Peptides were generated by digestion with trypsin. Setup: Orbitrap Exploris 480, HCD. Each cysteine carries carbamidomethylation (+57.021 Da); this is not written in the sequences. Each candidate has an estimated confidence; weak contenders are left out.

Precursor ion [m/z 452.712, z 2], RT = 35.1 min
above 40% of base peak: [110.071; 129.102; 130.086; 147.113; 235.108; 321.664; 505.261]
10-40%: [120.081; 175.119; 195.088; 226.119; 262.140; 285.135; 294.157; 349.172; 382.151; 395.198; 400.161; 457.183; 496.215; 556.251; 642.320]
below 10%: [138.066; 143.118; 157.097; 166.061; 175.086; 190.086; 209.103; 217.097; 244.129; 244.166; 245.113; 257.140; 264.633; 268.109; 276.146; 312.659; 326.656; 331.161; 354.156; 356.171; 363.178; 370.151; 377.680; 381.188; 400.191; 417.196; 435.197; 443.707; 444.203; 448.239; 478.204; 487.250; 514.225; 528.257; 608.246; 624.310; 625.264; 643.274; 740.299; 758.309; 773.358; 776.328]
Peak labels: 110.071 immonium H | 120.081 immonium F | 129.102 y1-H2O+ | 130.086 y1-NH3+ | 147.113 y1+ | 157.097 internal-GV | 195.088 internal-HG | 235.108 a2+ | 244.129 y2-H2O+ | 245.113 y2-NH3+ | 257.140 internal-FH-CO | 262.140 y2+ | 285.135 internal-FH | 294.157 internal-HGV | 312.659 y6-H2O++ | 321.664 y6++ | 331.161 y3-H2O+ | 349.172 y3+ | 381.188 internal-HGVS | 382.151 b3-H2O+ | 395.198 y7++ | 400.161 b3+ | 443.707 prec-H2O++ | 444.203 prec-NH3++ | 448.239 y4+ | 457.183 b4+ | 487.250 y5-H2O+ | 505.261 y5+ | 528.257 a5+ | 556.251 b5+ | 624.310 y6-H2O+ | 642.320 y6+ | 740.299 b7-H2O+ | 758.309 b7+
Sequences that fit:
* DFHGVSDK | 0.99
Modified residues: none | Elemental formula: C39H57N11O14 | Share of listed intensity explained: 83% | Cleavages seen: 7 of 7 | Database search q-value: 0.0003 | Precursor neutral mass: 903.409 Da | Stretches of unproven order: none